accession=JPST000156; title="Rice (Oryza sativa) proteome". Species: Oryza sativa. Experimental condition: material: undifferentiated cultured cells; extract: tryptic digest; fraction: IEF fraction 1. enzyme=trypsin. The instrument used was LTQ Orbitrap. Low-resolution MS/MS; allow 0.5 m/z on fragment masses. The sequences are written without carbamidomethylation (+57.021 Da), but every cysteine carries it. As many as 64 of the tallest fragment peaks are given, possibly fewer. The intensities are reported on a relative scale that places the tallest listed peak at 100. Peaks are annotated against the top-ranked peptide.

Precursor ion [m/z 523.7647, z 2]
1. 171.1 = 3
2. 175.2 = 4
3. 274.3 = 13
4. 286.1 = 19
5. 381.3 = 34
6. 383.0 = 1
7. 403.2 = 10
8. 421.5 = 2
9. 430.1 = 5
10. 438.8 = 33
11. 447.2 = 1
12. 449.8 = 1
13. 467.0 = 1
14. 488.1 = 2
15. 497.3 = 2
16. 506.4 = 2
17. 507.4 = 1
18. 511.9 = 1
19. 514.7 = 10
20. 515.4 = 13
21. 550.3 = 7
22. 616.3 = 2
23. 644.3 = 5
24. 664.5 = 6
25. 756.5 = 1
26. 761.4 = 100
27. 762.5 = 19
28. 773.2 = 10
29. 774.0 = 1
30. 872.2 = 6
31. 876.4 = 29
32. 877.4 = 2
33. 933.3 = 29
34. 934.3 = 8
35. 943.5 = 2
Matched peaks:
175.2 y1 +R
274.3 y2 +V
403.2 y3 +E
550.3 y4 +F
664.5 y5 +N
761.4 y6 +P
381.3 y6(2+)
876.4 y7 +D
438.8 y7(2+)
933.3 y8 +G
171.1 b2 +IG
286.1 b3 +D
497.3 b5 +PN
644.3 b6 +F
773.2 b7 +E
872.2 b8 +V
616.3 a6
514.7 parent-18(2+)
762.5 y6 isotope
774.0 b7 isotope
877.4 y7 isotope
934.3 y8 isotope
Possible sequences:
1) IGDPNFEVR, probability 0.99
PTMs: none; Theoretical neutral mass: 1045.5193 Da; Precursor mass error: -4.2 ppm; Cleavages seen: 8 of 8; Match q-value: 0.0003; Neutral mass: 1045.515 Da; Order taken from the database: none